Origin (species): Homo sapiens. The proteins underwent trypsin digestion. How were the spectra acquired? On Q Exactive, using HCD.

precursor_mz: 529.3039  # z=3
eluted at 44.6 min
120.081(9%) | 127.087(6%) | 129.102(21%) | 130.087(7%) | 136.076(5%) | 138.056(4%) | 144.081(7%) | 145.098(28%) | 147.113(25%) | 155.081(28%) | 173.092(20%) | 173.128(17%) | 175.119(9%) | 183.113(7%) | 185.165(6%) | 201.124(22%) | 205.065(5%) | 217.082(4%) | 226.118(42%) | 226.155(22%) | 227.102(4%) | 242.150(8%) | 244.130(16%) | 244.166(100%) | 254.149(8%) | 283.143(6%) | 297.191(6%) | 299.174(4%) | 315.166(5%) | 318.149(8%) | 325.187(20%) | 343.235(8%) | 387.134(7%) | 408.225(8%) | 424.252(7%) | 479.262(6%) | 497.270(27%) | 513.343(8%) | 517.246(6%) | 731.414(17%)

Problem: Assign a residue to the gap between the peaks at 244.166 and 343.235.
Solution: The residue matching the gap of 99.069 is valine (V), residue mass 99.068.

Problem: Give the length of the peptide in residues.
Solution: 16 residues long.

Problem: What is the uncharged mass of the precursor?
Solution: Computed: 1584.890 Da. Method: (m/z − 1.00728) × 3.

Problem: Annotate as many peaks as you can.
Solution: 147.113 y1 +K; 244.166 y2 +P; 343.235 y3 +V; 513.343 y5 +GL; 731.414 y7 +AM(ox); 173.092 b2 +AT; 244.130 b3 +A; 315.166 b4 +A; 129.102 y1-H2O; 130.087 y1-NH3; 226.155 y2-H2O; 155.081 b2-H2O; 226.118 b3-H2O; 497.270 b6-H2O; 145.098 a2; 173.128 internal TV-CO; 183.113 internal TV-H2O; 201.124 internal TV; 205.065 internal M(ox)G; 242.150 internal LQ; 318.149 internal M(ox)GL

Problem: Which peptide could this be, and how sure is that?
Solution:
  ATAATVVLQAM(ox)GLVPK - near certain

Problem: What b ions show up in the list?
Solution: b2, b3 and b4.

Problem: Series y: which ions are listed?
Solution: y1, y2, y3, y5 and y7.

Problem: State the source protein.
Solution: Isoform A of Protein SON (SON, P18583-2), residues 2110 to 2125.

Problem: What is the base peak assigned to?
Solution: The identity of the m/z 244.166 peak is y2: the last 2 residues (PK), charge 1+.